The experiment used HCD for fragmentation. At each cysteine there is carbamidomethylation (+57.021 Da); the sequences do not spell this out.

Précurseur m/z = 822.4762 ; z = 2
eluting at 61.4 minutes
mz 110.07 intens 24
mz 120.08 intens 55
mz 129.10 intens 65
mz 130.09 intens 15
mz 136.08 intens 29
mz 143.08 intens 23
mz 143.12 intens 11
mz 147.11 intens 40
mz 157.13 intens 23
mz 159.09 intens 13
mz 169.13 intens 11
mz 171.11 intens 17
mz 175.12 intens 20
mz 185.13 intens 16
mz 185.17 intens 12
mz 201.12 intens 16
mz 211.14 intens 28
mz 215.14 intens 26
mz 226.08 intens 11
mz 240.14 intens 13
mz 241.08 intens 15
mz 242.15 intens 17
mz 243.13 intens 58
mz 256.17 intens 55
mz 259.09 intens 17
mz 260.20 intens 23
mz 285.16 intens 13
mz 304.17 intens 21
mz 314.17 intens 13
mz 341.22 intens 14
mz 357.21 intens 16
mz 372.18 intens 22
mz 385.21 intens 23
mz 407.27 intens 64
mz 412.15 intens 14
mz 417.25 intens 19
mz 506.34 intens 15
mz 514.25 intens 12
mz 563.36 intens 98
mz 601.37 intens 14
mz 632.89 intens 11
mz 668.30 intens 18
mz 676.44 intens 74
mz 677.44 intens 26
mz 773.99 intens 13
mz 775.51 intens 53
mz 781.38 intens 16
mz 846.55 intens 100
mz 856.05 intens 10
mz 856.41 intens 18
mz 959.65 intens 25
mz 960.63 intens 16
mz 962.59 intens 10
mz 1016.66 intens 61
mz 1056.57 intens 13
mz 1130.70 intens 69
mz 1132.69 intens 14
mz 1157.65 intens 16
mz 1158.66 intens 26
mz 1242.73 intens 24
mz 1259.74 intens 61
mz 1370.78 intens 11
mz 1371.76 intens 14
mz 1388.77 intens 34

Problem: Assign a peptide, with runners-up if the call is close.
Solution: AALEENGLAVIGVFLK (prob. 99%)

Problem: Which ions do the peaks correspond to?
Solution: y8 at 846.55, y5 at 563.36, y6 at 676.44, y11 at 1130.70, y1-H2O at 129.10, y3 at 407.27, y10 at 1016.66, y12 at 1259.74, internal LE at 243.13, b3 at 256.17, imm F at 120.08, y7 at 775.51, y1 at 147.11, y13 at 1388.77, internal LE-CO at 215.14, b2 at 143.08, b4 at 385.21, y2 at 260.20, internal AL-CO at 157.13, internal LEE at 372.18, internal GVF at 304.17, internal IGVF at 417.25, internal EE at 259.09, internal GLA at 242.15, internal GL at 171.11, b8-NH3 at 781.38, a4 at 357.21, internal AL at 185.13, y4 at 506.34, y1-NH3 at 130.09, internal EE-H2O at 241.08, y13-NH3 at 1371.76, internal GLAV at 341.22, internal ALE at 314.17, internal NGL at 285.16, b5 at 514.25, y13-H2O at 1370.78, internal GL-CO at 143.12